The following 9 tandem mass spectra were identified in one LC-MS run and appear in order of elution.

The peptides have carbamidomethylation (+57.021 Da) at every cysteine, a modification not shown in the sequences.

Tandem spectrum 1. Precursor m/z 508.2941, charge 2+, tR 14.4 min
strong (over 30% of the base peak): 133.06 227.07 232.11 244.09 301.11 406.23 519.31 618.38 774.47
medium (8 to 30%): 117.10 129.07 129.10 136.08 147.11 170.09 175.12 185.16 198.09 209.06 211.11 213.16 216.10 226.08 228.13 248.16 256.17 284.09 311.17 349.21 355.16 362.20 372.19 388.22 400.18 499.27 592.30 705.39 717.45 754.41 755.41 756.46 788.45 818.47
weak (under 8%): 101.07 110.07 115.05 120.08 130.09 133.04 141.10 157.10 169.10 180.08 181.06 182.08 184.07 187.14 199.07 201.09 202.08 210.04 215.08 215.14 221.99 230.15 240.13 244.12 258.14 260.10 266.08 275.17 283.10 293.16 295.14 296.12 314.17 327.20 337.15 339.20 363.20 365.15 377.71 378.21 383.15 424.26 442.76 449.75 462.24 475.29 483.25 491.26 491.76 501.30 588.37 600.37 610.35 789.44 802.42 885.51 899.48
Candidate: VQAEIISQK (prob. 0.90)
Calculated monoisotopic mass: 1014.5710 Da
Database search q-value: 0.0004
Precursor neutral mass: 1014.574 Da
Peaks accounted for: 147.11 = y1 | 275.17 = y2 | 362.20 = y3 | 475.29 = y4 | 588.37 = y5 | 788.45 = y7 | 228.13 = b2 | 129.10 = y1-H2O | 130.09 = y1-NH3 | 258.14 = y2-NH3 | 899.48 = y8-NH3 | 449.75 = y8-H2O^2+ | 211.11 = b2-NH3 | 101.07 = imm(Q)
Further peaks fit a co-eluting peptide: DQGVVLGTTK (2+, m/z 509.28): 244.09 = b2 | 248.16 = y2 | 301.11 = b3 | 349.21 = y3 | 400.18 = b4 | 406.23 = y4 | 519.31 = y5 | 618.38 = y6 | 717.45 = y7 | 774.47 = y8

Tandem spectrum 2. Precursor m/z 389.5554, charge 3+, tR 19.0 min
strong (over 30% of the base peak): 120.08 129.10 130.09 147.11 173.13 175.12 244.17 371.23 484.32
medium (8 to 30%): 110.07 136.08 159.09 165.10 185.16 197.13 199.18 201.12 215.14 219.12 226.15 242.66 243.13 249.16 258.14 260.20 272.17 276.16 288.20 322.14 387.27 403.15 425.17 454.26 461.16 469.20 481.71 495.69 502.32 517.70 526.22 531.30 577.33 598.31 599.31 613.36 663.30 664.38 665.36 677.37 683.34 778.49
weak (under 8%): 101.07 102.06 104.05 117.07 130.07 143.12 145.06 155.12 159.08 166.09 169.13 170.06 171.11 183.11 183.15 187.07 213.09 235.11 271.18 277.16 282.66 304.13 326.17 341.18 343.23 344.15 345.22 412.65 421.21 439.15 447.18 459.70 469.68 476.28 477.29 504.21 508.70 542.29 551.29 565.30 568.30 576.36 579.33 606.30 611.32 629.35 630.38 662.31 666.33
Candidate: KPDLNDPVLR (prob. 0.90)
Calculated monoisotopic mass: 1165.6455 Da
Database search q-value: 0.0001
Precursor neutral mass: 1165.644 Da
Peaks accounted for: 175.12 = y1 | 288.20 = y2 | 387.27 = y3 | 484.32 = y4 | 242.66 = y4^2+ | 226.15 = b2 | 341.18 = b3 | 454.26 = b4 | 568.30 = b5 | 683.34 = b6 | 271.18 = y2-NH3 | 551.29 = b5-NH3

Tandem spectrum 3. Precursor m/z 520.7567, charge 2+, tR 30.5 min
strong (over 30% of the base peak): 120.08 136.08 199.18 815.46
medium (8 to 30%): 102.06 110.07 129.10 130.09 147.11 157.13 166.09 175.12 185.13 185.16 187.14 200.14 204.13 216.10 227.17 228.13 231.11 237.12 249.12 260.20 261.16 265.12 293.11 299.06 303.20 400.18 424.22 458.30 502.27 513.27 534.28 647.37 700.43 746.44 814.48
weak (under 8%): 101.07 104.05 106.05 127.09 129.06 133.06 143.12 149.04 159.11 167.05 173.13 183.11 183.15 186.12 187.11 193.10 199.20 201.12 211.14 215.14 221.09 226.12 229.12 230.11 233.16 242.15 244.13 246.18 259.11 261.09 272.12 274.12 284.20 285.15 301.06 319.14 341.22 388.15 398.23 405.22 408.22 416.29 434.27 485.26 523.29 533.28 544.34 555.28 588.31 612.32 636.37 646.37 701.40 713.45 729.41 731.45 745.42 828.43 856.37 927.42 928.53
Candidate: LADADFFNK (prob. 0.90)
Calculated monoisotopic mass: 1039.4975 Da
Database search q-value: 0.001
Precursor neutral mass: 1039.499 Da
Peaks accounted for: 147.11 = y1 | 261.16 = y2 | 408.22 = y3 | 555.28 = y4 | 856.37 = y7 | 927.42 = y8 | 185.13 = b2 | 129.10 = y1-H2O | 130.09 = y1-NH3 | 244.13 = y2-NH3 | 157.13 = a2 | 120.08 = imm(F)

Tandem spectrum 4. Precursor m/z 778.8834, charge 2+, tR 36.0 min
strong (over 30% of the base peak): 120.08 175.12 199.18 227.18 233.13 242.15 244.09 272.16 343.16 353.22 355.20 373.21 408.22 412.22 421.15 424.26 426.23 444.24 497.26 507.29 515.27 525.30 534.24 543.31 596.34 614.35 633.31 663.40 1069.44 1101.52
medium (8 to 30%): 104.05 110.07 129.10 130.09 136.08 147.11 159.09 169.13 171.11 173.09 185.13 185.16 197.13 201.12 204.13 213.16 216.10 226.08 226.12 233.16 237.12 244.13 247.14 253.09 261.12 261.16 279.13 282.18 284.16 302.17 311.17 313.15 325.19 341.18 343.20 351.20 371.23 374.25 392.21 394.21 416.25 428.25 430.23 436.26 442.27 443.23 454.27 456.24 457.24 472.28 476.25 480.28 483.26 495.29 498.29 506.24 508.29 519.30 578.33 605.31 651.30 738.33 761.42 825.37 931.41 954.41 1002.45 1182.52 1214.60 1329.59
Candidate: NEVIVADNYFTGSK (prob. 0.99)
Calculated monoisotopic mass: 1555.7518 Da
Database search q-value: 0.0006
Precursor neutral mass: 1555.752 Da
Peaks accounted for: 147.11 = y1 | 392.21 = y4 | 931.41 = y8 | 1002.45 = y9 | 1101.52 = y10 | 1214.60 = y11 | 244.09 = b2 | 343.16 = b3 | 456.24 = b4 | 129.10 = y1-H2O | 130.09 = y1-NH3 | 226.08 = b2-H2O | 216.10 = a2 | 428.25 = a4 | 120.08 = imm(F) | 136.08 = imm(Y)

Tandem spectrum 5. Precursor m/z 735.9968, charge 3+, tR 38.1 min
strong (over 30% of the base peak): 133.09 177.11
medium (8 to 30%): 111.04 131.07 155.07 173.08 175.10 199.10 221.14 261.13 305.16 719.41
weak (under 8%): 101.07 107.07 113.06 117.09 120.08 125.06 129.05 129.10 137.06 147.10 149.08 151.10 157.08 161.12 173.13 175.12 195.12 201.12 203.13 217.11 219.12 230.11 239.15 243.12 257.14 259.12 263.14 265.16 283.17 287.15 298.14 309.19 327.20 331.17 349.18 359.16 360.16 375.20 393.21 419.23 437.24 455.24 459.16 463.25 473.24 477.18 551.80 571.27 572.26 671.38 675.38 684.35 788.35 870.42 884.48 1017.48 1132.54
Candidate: LSDDTVEADDQFGELGAHMR (prob. 0.90)
Calculated monoisotopic mass: 2204.9644 Da
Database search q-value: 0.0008
Precursor neutral mass: 2204.969 Da
Peaks accounted for: 175.12 = y1 | 571.27 = y5 | 684.35 = y6 | 870.42 = y8 | 1017.48 = y9 | 788.35 = y14^2+ | 201.12 = b2 | 298.14 = b3-H2O | 173.13 = a2 | 101.07 = imm(Q) | 120.08 = imm(F)

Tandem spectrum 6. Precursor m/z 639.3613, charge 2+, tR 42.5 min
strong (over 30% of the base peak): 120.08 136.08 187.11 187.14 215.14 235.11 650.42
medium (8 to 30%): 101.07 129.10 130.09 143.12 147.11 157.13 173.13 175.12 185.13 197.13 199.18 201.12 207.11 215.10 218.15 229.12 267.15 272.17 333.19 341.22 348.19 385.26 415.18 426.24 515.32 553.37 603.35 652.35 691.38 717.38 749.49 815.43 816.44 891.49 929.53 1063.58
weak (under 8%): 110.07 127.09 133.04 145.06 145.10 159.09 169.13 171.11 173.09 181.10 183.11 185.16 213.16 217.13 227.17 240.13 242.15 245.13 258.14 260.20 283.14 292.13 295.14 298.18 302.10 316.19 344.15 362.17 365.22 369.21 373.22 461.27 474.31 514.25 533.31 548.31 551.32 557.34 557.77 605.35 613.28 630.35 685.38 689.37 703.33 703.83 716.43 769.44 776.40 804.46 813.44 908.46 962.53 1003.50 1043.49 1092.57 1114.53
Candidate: TITASLGTSIWK (prob. 0.99)
Calculated monoisotopic mass: 1276.7027 Da
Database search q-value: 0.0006
Precursor neutral mass: 1276.708 Da
Peaks accounted for: 147.11 = y1 | 333.19 = y2 | 533.31 = y4 | 691.38 = y6 | 804.46 = y7 | 891.49 = y8 | 962.53 = y9 | 1063.58 = y10 | 215.14 = b2 | 129.10 = y1-H2O | 130.09 = y1-NH3 | 197.13 = b2-H2O | 298.18 = b3-H2O | 369.21 = b4-H2O | 187.14 = a2 | 630.35 = precursor-H2O^2+ | 240.13 = int SLG-H2O | 258.14 = int SLG | 159.09 = imm(W)
Further peaks fit a co-eluting peptide: DVFFYQADDQHYIPR (3+, m/z 638.63): 175.12 = y1 | 215.10 = b2 | 272.17 = y2 | 362.17 = b3 | 385.26 = y3 | 548.31 = y4 | 685.38 = y5 | 813.44 = y6 | 1043.49 = y8 | 1114.53 = y9

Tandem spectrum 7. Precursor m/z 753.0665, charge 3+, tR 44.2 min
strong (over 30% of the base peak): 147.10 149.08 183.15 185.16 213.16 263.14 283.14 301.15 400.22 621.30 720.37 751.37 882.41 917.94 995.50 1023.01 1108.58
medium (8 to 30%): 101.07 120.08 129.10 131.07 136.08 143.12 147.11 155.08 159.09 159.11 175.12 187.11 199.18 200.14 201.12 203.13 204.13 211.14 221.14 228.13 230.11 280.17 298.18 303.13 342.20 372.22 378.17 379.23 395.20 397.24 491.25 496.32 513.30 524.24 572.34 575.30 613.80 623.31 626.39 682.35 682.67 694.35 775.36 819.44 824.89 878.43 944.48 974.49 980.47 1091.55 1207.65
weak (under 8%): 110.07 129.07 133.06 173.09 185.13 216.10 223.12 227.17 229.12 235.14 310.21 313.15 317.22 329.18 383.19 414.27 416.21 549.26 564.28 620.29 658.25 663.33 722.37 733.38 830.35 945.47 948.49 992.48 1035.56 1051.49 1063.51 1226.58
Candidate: VLPISVVGGDKDEEVVGSCLGK (prob. 0.99)
Calculated monoisotopic mass: 2256.1671 Da
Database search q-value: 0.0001
Precursor neutral mass: 2256.178 Da
Peaks accounted for: 147.11 = y1 | 204.13 = y2 | 317.22 = y3 | 159.11 = y3^2+ | 564.28 = y5 | 621.30 = y6 | 720.37 = y7 | 819.44 = y8 | 775.36 = y15^2+ | 824.89 = y16^2+ | 917.94 = y18^2+ | 974.49 = y19^2+ | 1023.01 = y20^2+ | 213.16 = b2 | 310.21 = b3 | 129.10 = y1-H2O | 187.11 = y2-NH3 | 185.16 = a2 | 280.17 = int PIS-H2O | 298.18 = int PIS | 301.15 = int GDK | 397.24 = int PISV

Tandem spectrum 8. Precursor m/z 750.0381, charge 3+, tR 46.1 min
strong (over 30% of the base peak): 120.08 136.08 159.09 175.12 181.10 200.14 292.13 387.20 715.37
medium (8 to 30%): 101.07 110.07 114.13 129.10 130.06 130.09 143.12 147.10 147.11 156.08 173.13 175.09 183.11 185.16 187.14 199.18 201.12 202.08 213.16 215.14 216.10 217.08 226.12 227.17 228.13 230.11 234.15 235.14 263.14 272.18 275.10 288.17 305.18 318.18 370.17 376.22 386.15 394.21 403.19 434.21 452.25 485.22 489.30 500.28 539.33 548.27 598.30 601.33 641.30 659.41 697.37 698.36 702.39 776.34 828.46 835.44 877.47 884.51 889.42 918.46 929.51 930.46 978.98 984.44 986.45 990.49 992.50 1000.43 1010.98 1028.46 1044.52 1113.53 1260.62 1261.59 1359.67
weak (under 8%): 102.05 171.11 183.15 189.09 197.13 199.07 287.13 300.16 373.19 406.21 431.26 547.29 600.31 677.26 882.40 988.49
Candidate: NLPPSAVGDSGNFDAM(ox)GLLAASK (prob. 0.90)
Calculated monoisotopic mass: 2247.0841 Da
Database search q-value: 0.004
Precursor neutral mass: 2247.092 Da
Peaks accounted for: 147.11 = y1 | 234.15 = y2 | 305.18 = y3 | 376.22 = y4 | 489.30 = y5 | 659.41 = y7 | 877.47 = y9 | 992.50 = y10 | 1010.98 = y21^2+ | 228.13 = b2 | 129.10 = y1-H2O | 130.09 = y1-NH3 | 978.98 = y21-CH4SO^2+ | 200.14 = a2 | 120.08 = imm(F)

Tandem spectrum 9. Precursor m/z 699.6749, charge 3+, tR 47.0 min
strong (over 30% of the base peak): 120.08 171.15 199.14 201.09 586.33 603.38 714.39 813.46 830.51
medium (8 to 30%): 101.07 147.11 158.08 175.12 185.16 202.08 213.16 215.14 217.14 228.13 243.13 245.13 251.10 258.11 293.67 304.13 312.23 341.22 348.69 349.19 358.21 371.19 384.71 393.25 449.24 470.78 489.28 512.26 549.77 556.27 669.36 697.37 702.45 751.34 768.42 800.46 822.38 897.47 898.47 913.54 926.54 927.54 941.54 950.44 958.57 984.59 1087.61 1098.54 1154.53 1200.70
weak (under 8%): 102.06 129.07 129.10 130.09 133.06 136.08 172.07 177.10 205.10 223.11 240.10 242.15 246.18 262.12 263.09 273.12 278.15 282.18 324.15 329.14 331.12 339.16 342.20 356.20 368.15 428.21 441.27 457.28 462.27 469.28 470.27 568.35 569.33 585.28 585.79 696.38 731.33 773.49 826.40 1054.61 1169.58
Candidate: SGTGATQQIVGFGAACELAMK (prob. 0.90)
Calculated monoisotopic mass: 2096.0031 Da
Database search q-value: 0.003
Precursor neutral mass: 2096.003 Da
Peaks accounted for: 147.11 = y1 | 278.15 = y2 | 349.19 = y3 | 462.27 = y4 | 751.34 = y6 | 822.38 = y7 | 950.44 = y9 | 1154.53 = y11 | 731.33 = b8 | 129.10 = y1-H2O | 130.09 = y1-NH3 | 826.40 = b9-H2O | 101.07 = imm(Q) | 102.06 = imm(E) | 120.08 = imm(F)

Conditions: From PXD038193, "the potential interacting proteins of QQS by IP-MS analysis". Sample from Arabidopsis thaliana. Sample details: material: anthers; time: flower stage 12-15; genotype: QQS overexpression (35S:QQS-GFP); extract: anti-GFP immunoprecipitation. Proteins were cut into peptides with trypsin. The instrument was LTQ, and the fragmentation method was HCD.